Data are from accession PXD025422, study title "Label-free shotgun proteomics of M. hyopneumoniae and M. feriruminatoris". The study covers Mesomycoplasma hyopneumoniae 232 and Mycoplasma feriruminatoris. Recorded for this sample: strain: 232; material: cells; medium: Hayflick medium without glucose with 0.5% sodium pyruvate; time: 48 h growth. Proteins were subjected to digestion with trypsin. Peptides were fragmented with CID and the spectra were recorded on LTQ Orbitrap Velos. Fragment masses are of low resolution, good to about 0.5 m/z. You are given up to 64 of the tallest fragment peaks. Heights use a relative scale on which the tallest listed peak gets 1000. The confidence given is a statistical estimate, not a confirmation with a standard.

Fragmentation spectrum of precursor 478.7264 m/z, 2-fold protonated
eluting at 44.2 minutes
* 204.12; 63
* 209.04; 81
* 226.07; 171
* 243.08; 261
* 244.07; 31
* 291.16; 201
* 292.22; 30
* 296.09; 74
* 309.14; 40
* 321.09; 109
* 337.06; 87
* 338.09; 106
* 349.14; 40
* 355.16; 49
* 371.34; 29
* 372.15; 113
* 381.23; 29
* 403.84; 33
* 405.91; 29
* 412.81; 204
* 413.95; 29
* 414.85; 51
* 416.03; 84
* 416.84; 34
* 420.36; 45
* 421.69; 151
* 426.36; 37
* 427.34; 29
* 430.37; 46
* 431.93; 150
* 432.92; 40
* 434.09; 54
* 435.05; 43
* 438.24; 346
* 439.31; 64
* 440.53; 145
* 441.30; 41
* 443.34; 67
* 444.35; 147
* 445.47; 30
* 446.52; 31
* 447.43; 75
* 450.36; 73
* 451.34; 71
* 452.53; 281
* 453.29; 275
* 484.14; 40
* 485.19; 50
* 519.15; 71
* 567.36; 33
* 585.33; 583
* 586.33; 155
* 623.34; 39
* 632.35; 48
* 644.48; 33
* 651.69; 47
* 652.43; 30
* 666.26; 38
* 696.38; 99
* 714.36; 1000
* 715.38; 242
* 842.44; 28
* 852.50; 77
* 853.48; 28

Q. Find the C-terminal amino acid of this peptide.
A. It is lysine (K).

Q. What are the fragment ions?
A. y2+ 204.12 | b2-NH3+ 226.07 | b2+ 243.08 | y3+ 291.16 | b3-NH3+ 355.16 | b3+ 372.15 | y7-H2O++ 412.81 | y7++ 421.69 | y4+ 438.24 | y4+ isotope 439.31 | b4+ 519.15 | y5-H2O+ 567.36 | y5+ 585.33 | y5+ isotope 586.33 | b5+ 666.26 | y6-H2O+ 696.38 | y6+ 714.36 | y6+ isotope 715.38 | y7+ 842.44

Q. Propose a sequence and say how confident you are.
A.
#1 NQEFFSGK 99%

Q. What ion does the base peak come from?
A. Peak at m/z 714.36, assigned y6+: the last 6 residues (EFFSGK), charge 1+.

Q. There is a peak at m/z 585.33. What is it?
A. The annotation at m/z 585.33 is y5+, which stands for the last 5 residues (FFSGK), charge 1+.

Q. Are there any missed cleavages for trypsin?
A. Zero missed sites.

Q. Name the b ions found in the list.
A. b2, b3, b4 and b5.